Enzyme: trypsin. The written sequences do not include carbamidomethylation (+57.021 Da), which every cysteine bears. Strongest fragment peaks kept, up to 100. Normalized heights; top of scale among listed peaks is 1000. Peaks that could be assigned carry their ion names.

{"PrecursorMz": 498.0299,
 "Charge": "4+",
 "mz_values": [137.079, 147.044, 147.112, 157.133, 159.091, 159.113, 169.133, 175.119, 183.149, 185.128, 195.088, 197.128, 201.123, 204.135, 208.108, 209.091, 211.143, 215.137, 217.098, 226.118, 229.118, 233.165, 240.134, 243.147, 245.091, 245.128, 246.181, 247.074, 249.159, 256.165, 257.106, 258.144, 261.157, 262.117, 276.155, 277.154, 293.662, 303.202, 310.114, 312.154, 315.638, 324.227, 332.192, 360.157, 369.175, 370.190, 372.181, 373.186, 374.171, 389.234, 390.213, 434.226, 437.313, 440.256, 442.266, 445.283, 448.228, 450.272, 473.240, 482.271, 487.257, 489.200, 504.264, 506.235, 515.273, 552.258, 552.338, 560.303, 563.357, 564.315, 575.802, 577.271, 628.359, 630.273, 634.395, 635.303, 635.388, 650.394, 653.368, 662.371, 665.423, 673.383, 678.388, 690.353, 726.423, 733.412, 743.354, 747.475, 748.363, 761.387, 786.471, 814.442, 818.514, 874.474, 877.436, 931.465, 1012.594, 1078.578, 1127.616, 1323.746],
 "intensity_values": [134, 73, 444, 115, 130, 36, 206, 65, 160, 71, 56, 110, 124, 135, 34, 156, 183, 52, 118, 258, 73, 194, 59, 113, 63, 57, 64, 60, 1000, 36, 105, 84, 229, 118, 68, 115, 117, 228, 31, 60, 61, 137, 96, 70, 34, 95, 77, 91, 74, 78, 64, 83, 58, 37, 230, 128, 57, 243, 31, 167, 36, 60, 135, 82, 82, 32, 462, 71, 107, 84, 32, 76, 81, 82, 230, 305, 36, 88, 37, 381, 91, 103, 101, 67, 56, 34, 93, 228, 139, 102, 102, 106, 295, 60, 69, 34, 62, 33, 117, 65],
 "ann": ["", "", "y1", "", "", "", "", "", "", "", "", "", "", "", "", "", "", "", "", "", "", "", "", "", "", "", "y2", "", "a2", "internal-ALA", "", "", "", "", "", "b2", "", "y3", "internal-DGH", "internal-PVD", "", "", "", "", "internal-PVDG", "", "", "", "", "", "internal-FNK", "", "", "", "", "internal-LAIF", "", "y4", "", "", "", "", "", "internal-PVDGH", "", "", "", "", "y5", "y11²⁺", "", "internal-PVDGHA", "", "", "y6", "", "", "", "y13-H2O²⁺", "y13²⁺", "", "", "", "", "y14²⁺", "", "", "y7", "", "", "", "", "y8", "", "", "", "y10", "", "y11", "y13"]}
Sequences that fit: {"YIFNKPVDGHALAIFGVK": "99%"}
Modifications: none
Precursor mass error: +1.1 ppm
Backbone bonds with an ion: 13 of 17
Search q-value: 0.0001
Residues the ladder does not order: Y1-I2, F3-N4, P6-V7, G9-H10